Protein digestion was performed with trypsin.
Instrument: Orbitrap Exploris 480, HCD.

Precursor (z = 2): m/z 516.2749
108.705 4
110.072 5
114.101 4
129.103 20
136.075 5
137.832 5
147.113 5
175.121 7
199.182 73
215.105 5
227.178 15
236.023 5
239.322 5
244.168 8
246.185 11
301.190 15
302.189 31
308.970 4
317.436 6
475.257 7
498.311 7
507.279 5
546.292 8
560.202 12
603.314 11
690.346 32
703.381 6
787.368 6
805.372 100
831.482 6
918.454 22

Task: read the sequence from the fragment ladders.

The precursor ion (m/z 516.2749, charge 2+) has a neutral mass of 1030.535 Da.

y ions, from the C-terminus, starting at water plus a proton (19.018):
y1 147.113: +128.095 = K
y2 246.185: +99.072 = V
y? 475.257: +229.072 = a gap that may be D + N (this step gives no order)
y? 546.292: +71.035 = A
y? 603.314: +57.022 = G
y? 690.346: +87.032 = S
y? 805.372: +115.026 = D
y? 918.454: +113.082 = L/I
From: last y ion; to: whole peptide (MH+); difference: 113.09 = L/I

These steps get as far as LLDSGA{229.072}VK, leaving the gaps open. Mass does not tell L from I, so L stands for either.

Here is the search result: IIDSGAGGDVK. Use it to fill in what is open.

- GGD: calculated 229.070, observed 229.072
Peptide mass: 1030.529 Da (calculated).

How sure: almost certain, 99%
Peak labels: 147.113 is y1 | 246.185 is y2 | 475.257 is y5 | 546.292 is y6 | 603.314 is y7 | 690.346 is y8 | 805.372 is y9 | 918.454 is y10 | 227.178 is b2 | 129.103 is y1-H2O | 787.368 is y9-H2O | 199.182 is a2 | 507.279 is prec-H2O^2 | 215.105 is DV internal